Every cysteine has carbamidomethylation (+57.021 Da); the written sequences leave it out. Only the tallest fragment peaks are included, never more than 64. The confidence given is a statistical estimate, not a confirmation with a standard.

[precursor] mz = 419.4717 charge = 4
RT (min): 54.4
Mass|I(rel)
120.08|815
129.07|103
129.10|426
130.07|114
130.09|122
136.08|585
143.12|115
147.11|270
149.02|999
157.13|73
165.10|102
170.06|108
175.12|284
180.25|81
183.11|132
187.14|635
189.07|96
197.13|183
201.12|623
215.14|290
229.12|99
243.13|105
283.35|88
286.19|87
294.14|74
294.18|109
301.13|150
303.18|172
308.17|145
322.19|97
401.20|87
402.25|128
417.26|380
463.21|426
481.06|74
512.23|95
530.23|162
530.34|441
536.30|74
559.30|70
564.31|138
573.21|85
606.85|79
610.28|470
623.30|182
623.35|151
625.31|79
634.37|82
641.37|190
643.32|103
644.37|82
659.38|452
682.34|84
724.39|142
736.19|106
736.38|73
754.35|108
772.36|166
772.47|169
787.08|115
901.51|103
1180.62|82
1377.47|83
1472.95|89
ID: MGAYHTIELELNRK - almost certain
Formula: C73H119N21O22S | Theoretical neutral mass: 1673.8559 Da | Mass error: +1.1 ppm | Matched intensity: 26% | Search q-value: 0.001 | Species: Dicentrarchus labrax | Measured neutral mass: 1673.858 Da
Fragment matches:
* 147.11 = y1
* 417.26 = y3
* 530.34 = y4
* 659.38 = y5
* 772.47 = y6
* 901.51 = y7
* 189.07 = b2
* 129.10 = y1-18
* 130.09 = y1-17
* 286.19 = y2-17
* 641.37 = y5-18
* 136.08 = imm Y

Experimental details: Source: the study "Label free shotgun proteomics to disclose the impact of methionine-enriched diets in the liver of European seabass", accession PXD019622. The sample comes from Dicentrarchus labrax. Sample conditions: material: liver; time: 85 days of feeding. Peptides were generated by digestion with trypsin. Tandem mass spectra were obtained on Q Exactive.